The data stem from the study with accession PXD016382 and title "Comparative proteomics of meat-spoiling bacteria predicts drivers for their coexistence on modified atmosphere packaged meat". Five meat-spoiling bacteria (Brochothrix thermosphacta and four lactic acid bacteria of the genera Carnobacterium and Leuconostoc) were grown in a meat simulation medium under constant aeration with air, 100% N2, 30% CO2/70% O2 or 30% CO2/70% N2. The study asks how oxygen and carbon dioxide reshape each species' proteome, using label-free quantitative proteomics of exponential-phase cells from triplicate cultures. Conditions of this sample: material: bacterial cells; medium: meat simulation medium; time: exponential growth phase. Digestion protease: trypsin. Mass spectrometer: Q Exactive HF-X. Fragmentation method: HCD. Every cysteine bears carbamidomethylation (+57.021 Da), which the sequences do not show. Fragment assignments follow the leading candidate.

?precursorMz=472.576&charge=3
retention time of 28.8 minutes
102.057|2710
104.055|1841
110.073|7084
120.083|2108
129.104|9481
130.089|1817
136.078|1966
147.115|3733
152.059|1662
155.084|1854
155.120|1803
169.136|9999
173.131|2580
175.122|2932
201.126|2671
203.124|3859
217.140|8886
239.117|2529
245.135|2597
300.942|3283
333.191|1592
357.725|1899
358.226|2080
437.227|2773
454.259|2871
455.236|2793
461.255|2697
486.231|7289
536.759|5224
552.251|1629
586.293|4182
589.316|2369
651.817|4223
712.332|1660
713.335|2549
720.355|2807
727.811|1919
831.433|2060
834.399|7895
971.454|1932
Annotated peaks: y1 +R at 175.122, y3 +AS at 333.191, y4 +Q at 461.255, y5 +Q at 589.316, y6 +M at 720.355, y7 +N at 834.399, y8 +H at 971.454, y8++ at 486.231, y9++ +T at 536.759, y10++ +V at 586.293, y11++ +M at 651.817, b2 +IM at 245.135, a2 at 217.140, int(VT-CO) at 173.131, int(VT) at 201.126, int(TH) at 239.117, Imm-M at 104.055, Imm-H at 110.073
Hits:
1. IMVTHNMQQASR: very high
Mods: none | Formula: C57H98N20O18S2 | Calculated monoisotopic mass: 1414.6809 Da | Cleavages seen: 10 of 11 | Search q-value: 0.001 | Stretches of unproven order: A10-S11